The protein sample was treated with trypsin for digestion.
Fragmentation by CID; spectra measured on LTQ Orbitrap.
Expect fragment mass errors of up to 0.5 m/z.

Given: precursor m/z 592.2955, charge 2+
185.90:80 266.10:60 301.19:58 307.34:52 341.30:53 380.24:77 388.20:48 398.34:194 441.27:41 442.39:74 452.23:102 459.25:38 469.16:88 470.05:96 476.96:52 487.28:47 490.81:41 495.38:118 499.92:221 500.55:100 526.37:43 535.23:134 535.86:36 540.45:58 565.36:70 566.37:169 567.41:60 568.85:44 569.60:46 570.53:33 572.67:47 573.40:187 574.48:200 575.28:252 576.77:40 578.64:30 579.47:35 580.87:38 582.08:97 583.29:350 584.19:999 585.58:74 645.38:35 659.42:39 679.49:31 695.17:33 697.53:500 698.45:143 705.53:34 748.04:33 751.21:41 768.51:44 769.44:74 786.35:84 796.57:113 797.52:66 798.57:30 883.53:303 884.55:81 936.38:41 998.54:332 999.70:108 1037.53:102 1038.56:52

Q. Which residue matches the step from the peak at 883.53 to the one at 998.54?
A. Gap: 115.01 | Match: aspartate (D) | Residue mass: 115.03

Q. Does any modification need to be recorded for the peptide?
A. Modifications to report: none.

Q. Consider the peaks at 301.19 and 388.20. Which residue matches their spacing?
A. Subtraction gives 87.01, which matches the residue mass of serine (S) (87.03).

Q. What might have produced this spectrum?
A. NADSVLWGGHK (prob. 99%)

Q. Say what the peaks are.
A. 185.90 = b(2)+ | 301.19 = b(3)+ | 341.30 = y(3)+ | 380.24 = y(4)-H2O+ | 388.20 = b(4)+ | 398.34 = y(4)+ | 459.25 = a(5)+ | 469.16 = b(5)-H2O+ | 487.28 = b(5)+ | 499.92 = y(9)++ | 535.23 = y(10)++ | 566.37 = y(5)-H2O+ | 583.29 = parent-H2O++ | 584.19 = y(5)+ | 697.53 = y(6)+ | 698.45 = y(6)+ isotope | 768.51 = b(7)-H2O+ | 769.44 = b(7)-NH3+ | 786.35 = b(7)+ | 796.57 = y(7)+ | 797.52 = y(7)+ isotope | 883.53 = y(8)+ | 884.55 = y(8)+ isotope | 998.54 = y(9)+ | 999.70 = y(9)+ isotope | 1037.53 = b(10)+ | 1038.56 = b(10)+ isotope

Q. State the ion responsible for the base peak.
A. m/z 584.19 is y(5)+: the last 5 residues (WGGHK), charge 1+.

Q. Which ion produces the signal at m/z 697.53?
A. m/z 697.53 = y(6)+; the last 6 residues (LWGGHK), charge 1+.